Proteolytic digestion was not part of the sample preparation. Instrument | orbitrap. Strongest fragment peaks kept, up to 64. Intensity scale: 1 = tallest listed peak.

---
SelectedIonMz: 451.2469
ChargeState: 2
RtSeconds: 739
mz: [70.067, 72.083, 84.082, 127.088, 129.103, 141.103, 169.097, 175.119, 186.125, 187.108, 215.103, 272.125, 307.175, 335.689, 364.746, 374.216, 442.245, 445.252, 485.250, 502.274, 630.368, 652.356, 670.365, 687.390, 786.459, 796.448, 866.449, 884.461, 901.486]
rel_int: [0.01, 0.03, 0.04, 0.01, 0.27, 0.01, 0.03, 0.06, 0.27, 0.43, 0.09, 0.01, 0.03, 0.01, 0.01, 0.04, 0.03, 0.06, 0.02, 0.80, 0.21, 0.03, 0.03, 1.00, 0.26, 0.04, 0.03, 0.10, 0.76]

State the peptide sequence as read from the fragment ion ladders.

Charge 2+ and m/z 451.2469 put the neutral mass of the precursor at 900.479 Da.

Reading the y ions from the C-terminus, with water plus a proton (19.018) as the start:
y1 175.119: +156.101 = R
y3 374.216: +199.097 = a gap, perhaps A + Q
y4 445.252: +71.036 = A
y5 502.274: +57.022 = G
y6 630.368: +128.094 = K
y7 687.390: +57.022 = G
y8 786.459: +99.069 = V
Intact peptide (MH+) less the final y ion: 115.03 = D

The b series goes from the N-terminus, and its starting value is a proton (1.007):
b2 215.103: +214.096 = a gap, perhaps D + V
b3 272.125: +57.022 = G

From these steps alone: DVGKGA<199.097>R.

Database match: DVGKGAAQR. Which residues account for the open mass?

AQ accounts for the 199.097 gap (calc. 199.096).
Its calculated mass is 900.478 Da, and the precursor gives 900.479.

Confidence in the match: 99%
Labelled peaks: y1 = 175.119, y3 = 374.216, y4 = 445.252, y5 = 502.274, y6 = 630.368, y7 = 687.390, y8 = 786.459, b2 = 215.103, b3 = 272.125, y5-NH3 = 485.250, y6-NH3 2+ = 307.175, y7-NH3 = 670.365, y7-NH3 2+ = 335.689, a2 = 187.108, precursor-H2O 2+ = 442.245, precursor = 901.486, int(GK) = 186.125, V immonium = 72.083, K-NH3 immonium = 84.082